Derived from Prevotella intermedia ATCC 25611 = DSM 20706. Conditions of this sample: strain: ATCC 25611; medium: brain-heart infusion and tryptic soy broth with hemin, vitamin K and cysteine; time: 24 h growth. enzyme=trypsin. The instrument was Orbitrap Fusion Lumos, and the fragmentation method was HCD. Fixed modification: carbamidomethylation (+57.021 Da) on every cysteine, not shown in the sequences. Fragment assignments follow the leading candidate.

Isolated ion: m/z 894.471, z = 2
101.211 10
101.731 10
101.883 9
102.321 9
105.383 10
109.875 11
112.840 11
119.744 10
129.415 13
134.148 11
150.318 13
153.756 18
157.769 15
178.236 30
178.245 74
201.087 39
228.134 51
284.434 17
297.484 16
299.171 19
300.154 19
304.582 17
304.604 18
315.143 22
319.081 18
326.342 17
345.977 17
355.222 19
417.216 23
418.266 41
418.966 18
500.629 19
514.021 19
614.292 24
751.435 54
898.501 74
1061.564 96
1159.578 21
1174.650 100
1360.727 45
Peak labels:
mz,ion
418.266,y4
751.435,y7
898.501,y8
1061.564,y9
1174.650,y10
1360.727,y11
201.087,b2
300.154,b3
614.292,b5
228.134,internal VQ
299.171,internal AVQ
315.143,internal QW
Ranking:
- EAVQWLYFGYLSAIK [secure, 98%]
Formula: C88H126N18O22
Matched intensity: 54%
Bonds covered: 8 of 14
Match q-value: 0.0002
Neutral mass: 1786.927 Da